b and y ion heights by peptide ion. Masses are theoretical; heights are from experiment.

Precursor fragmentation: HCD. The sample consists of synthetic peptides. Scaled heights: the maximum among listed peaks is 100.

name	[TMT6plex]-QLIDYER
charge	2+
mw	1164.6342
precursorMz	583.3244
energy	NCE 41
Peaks
(175.119;100) [y1], (304.162;9) [y2], (358.229;66) [b1], (467.225;94) [y3], (471.313;57) [b2]
(582.252;8) [y4], (584.397;19) [b3], (695.336;7) [y5], (699.424;95) [b4], (808.420;15) [y6]
(862.487;8) [b5]
END

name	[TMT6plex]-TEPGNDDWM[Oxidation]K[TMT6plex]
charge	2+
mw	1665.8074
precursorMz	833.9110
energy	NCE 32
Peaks
(331.218;22) [b1], (376.276;20) [y1], (460.260;100) [b2], (523.311;5) [y2], (557.313;2) [b3]
(604.284;8) [y8^2], (614.335;3) [b4], (709.390;30) [y3], (728.378;5) [b5], (824.417;17) [y4]
(843.405;30) [b6], (939.444;2) [y5], (958.432;57) [b7], (1053.487;1) [y6], (1110.509;3) [y7]
(1207.562;39) [y8], (1291.546;5) [b9], (1336.604;5) [y9]
END

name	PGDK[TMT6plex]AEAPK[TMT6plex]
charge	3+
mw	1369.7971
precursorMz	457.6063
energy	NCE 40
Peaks
(155.081;13) [b2], (237.168;15) [y2^2], (270.108;26) [b3], (314.187;33) [b4^2], (349.705;12) [b5^2]
(376.276;58) [y1], (414.227;4) [b6^2], (449.745;1) [b7^2], (473.328;100) [y2], (544.366;20) [y3]
(551.355;9) [y6^2], (608.869;2) [y7^2], (627.366;5) [b4], (637.379;12) [y8^2], (673.408;7) [y4]
(698.403;3) [b5], (744.445;6) [y5], (827.446;4) [b6], (898.483;1) [b7]
END

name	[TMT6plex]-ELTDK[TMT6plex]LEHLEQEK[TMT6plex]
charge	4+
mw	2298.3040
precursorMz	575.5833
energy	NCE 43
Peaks
(359.213;13) [b1], (376.276;37) [y1], (472.297;8) [b2], (475.610;16) [b8^3], (505.318;24) [y2]
(506.785;2) [y6^2], (513.305;1) [b9^3], (523.318;52) [b5^2], (556.319;2) [b10^3], (573.345;3) [b3]
(579.860;42) [b6^2], (633.377;21) [y3], (644.382;100) [b7^2], (688.371;18) [b4], (712.911;14) [b8^2]
(762.419;19) [y4], (769.453;1) [b9^2], (875.504;5) [y5]
END

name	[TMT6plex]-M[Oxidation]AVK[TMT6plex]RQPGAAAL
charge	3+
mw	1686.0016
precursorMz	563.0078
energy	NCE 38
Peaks
(132.102;91) [y1], (203.139;80) [y2], (274.176;6) [y3], (377.206;9) [b1], (452.788;11) [b4^2]
(499.287;31) [y6], (530.839;14) [b5^2], (547.311;3) [b3], (570.856;11) [y9^2], (594.868;3) [b6^2]
(620.390;23) [y10^2], (655.909;100) [y11^2], (707.424;9) [b9^2], (742.942;11) [b10^2], (778.461;6) [b11^2]
(783.447;3) [y8]
END

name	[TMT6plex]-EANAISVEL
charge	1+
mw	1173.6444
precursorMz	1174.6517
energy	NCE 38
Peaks
(359.213;43) [b1], (430.250;31) [b2], (544.293;100) [b3], (615.330;99) [b4], (728.414;36) [b5]
(815.446;30) [b6], (914.514;4) [b7], (1043.557;4) [b8]
END